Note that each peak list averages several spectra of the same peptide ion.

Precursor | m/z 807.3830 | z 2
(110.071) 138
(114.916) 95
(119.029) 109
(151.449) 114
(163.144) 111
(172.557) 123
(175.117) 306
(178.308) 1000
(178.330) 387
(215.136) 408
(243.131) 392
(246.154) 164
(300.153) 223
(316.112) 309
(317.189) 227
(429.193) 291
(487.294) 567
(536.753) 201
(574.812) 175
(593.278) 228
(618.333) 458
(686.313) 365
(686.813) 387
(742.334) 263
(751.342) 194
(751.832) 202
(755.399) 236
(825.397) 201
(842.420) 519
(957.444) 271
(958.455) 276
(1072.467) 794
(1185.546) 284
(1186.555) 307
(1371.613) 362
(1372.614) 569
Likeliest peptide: IEGEIDDSHMGLAAR 99%
Modifications: none | Share of listed intensity explained: 76% | Order taken from the database: I1-E2, G11-L12
Annotation:
175.117  y1 +R
246.154  y2 +A
317.189  y3 +A
487.294  y5 +GL
618.333  y6 +M
755.399  y7 +H
842.420  y8 +S
957.444  y9 +D
1072.467  y10 +D
1185.546  y11 +I
593.278  y11^2+
1371.613  y13 +GE
686.313  y13^2+
243.131  b2 +IE
300.153  b3 +G
429.193  b4 +E
825.397  y8-NH3
742.334  y14-NH3^2+
215.136  a2
316.112  internal EGE
110.071  imm(H)
686.813  y13^2+ iso1
958.455  y9 iso1
1186.555  y11 iso1
1372.614  y13 iso1

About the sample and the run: Species: Escherichia coli. Which fragmentation method? HCD.